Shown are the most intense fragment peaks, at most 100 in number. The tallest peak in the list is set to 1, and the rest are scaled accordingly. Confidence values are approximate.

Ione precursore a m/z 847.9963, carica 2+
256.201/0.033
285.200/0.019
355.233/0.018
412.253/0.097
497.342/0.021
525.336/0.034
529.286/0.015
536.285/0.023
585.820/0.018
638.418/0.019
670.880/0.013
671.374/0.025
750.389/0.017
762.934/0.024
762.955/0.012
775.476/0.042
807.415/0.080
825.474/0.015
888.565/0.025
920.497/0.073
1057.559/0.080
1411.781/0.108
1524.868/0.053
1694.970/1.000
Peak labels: 750.389 y7 | 807.415 y8 +G | 920.497 y9 +L | 1057.559 y10 +H | 529.286 y10 2+ | 585.820 y11 2+ +L | 670.880 y13 2+ +GI | 1411.781 y14 +A | 1524.868 y15 +L | 762.934 y15 2+ | 355.233 b3 +[+57.0215]-ILA | 412.253 b4 +G | 525.336 b5 +I | 638.418 b6 +L | 775.476 b7 +H | 888.565 b8 +L | 256.201 a2 | 497.342 a5 | 1694.970 prec
Top hit: [+57.0215]-ILAGILHLGNVGFASR [0.90]
Modified residues: carbamidomethylation on the N-terminus
Formula: C77H127N23O20
Monoisotopic mass: 1693.9628 Da
Precursor error: +9.0 ppm
Share of listed intensity explained: 95%
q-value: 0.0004
Protein: Unconventional myosin-Va (Myo5a, Q99104)
Protein's organism: Mus musculus
Observed mass: 1693.978 Da
Stretches of unproven order: N10-R16

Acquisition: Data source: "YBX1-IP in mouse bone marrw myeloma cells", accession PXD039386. Sample origin: Mus musculus. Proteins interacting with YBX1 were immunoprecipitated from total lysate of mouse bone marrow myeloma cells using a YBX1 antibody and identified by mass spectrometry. Experimental condition: material: bone marrow myeloma cells; treatment: immunoprecipitation with anti-YBX1 antibody; extract: YBX1 immunoprecipitate, in-gel trypsin digest. Digestion was done with trypsin. Run on Q Exactive HF, fragmented with CID.